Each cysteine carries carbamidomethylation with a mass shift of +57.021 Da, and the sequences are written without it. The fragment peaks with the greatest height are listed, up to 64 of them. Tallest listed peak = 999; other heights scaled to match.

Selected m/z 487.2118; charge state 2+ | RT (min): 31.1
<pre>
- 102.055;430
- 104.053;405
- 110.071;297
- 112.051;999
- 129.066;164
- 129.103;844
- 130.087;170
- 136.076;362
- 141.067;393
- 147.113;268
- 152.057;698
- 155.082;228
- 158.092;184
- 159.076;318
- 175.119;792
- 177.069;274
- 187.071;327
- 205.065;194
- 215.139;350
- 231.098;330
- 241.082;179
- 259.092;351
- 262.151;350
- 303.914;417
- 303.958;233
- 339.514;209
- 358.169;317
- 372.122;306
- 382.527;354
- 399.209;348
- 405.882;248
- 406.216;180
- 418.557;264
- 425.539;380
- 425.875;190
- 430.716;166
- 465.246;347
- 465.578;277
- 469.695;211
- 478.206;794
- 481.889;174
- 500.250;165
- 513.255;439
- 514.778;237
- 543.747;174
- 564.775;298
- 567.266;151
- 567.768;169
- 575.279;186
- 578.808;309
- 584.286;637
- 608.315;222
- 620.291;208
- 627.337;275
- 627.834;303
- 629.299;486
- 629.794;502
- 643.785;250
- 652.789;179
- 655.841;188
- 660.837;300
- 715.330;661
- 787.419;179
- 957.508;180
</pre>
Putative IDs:
- EEMANHSR	99%
Molecular formula: C37H60N14O15S
Monoisotopic mass: 972.4083 Da
Intensity explained: 33%
Protein: Keratin, type II cytoskeletal 7 (Krt7, Q9DCV7)
Location: 263-270
Observed mass: 972.409 Da
Specificity: one end was not made by the enzyme
Stretches of unproven order: none
Fragment annotation:
- a1, 102.055
- Imm-M, 104.053
- Imm-H, 110.071
- y1-NH3, 158.092
- y1, 175.119
- a2, 231.098
- b2-H2O, 241.082
- b2, 259.092
- y2, 262.151
- y6++, 358.169
- b3-H2O, 372.122
- y3, 399.209
- parent-H2O++, 478.206
- y4, 513.255
- y5-NH3, 567.266
- y5, 584.286
- y6, 715.330

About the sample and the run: Sample organism: Mus musculus. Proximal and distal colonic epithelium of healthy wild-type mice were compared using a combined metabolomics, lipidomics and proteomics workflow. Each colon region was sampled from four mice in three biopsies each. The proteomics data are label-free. Recorded for this sample: genotype: wild type; health: healthy. Protease for the digest: trypsin. MS instrument: Q Exactive HF-X | fragmentation: HCD.